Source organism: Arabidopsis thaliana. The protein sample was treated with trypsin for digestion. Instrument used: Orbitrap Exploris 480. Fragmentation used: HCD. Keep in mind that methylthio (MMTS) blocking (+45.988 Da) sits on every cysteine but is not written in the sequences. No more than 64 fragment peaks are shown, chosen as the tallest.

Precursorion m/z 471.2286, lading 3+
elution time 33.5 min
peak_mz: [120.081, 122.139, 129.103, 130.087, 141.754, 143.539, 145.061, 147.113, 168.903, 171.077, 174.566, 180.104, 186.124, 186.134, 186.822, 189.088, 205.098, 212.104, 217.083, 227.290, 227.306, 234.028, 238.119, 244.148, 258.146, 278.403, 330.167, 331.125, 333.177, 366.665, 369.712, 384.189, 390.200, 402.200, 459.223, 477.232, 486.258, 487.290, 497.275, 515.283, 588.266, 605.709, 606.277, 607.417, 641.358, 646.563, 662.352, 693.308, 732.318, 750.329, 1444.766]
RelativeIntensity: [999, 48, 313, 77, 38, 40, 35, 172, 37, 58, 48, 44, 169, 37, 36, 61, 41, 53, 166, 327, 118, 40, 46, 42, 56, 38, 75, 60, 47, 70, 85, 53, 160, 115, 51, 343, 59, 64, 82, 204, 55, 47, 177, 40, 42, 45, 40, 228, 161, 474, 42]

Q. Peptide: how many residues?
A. It has 14 residues.

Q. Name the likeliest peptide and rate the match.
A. GKSEIFGSESGGEK [high, 99%]

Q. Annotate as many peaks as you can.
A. 147.113: y1 +K | 333.177: y3 +GE | 390.200: y4 +G | 477.232: y5 +S | 606.277: y6 +E | 693.308: y7 +S | 750.329: y8 +G | 186.124: b2 +GK | 402.200: b4 +SE | 515.283: b5 +I | 258.146: b5²⁺ | 662.352: b6 +F | 129.103: y1-H2O | 130.087: y1-NH3 | 459.223: y5-H2O | 588.266: y6-H2O | 732.318: y8-H2O | 366.665: y8-H2O²⁺ | 384.189: b4-H2O | 497.275: b5-H2O | 487.290: a5 | 145.061: internal GS | 189.088: internal SE-CO | 205.098: internal FG | 217.083: internal SE | 330.167: internal SEI | 331.125: internal ESGG | 120.081: immonium F

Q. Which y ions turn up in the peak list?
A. y1, y3, y4, y5, y6, y7 and y8.

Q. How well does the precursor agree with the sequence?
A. The deviation from the calculated m/z of 471.2282 is +0.9 ppm.

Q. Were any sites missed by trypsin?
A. 1 in total, after K2.

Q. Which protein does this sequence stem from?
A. GMP synthase [glutamine-hydrolyzing] (At1g63660, Q9CAD1), residues 122 to 135; number of other genes with the same peptide: 3.